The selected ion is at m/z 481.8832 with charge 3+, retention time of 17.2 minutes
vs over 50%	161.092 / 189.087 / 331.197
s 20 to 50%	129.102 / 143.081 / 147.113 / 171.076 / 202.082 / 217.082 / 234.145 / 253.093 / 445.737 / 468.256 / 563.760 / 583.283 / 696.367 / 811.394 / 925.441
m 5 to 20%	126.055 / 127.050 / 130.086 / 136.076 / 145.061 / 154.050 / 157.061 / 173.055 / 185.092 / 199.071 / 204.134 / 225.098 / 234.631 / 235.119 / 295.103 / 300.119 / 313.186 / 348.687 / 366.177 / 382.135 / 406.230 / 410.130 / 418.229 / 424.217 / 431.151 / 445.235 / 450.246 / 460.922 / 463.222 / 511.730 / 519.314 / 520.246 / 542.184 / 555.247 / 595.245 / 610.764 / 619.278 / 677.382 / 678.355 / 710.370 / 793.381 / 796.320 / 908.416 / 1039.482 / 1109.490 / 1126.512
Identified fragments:
147.113	y(1)
234.145	y(2)
331.197	y(3)
468.256	y(4)
234.631	y(4) 2+
583.283	y(5)
696.367	y(6)
348.687	y(6) 2+
811.394	y(7)
925.441	y(8)
463.222	y(8) 2+
1039.482	y(9)
520.246	y(9) 2+
1126.512	y(10)
563.760	y(10) 2+
189.087	b(2)
129.102	y(1)-H2O
130.086	y(1)-NH3
313.186	y(3)-H2O
450.246	y(4)-H2O
678.355	y(6)-H2O
793.381	y(7)-H2O
908.416	y(8)-NH3
511.730	y(9)-NH3 2+
1109.490	y(10)-NH3
555.247	y(10)-NH3 2+
619.278	y(11)-H2O 2+
171.076	b(2)-H2O
300.119	b(3)-H2O
161.092	a(2)
185.092	internal PS
199.071	internal SE-H2O
202.082	internal SN
217.082	internal SE
225.098	internal DH-CO
235.119	internal HP
253.093	internal DH
366.177	internal LDH
431.151	internal SNND
Peptide matches:
- TSESNNDLDHPSK: 99%
Monoisotopic mass: 1442.6274 Da
Mass error: +0.3 ppm
Matched intensity: 77%
Backbone bonds with an ion: 11 of 12
Protein's organism: Trichoplusia ni
Order not shown by the fragments: T1-S2

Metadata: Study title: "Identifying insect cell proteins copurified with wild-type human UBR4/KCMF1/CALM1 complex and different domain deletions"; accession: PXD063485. In terms of species, the sample is from Trichoplusia ni. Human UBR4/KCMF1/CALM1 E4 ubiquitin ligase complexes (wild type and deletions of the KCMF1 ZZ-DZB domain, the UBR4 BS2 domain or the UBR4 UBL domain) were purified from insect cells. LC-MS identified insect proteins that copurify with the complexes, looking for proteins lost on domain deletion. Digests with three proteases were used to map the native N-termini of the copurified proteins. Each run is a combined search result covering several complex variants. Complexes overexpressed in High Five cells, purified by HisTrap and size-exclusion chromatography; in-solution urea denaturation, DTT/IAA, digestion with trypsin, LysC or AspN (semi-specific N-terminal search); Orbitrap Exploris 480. Conditions of this sample: strain: High Five cells; material: purified recombinant human UBR4/KCMF1/CALM1 complex with copurified insect proteins; extract: HisTrap affinity and size-exclusion purification. The proteins had been digested by trypsin. The instrument was Orbitrap Exploris 480, and the fragmentation method was HCD.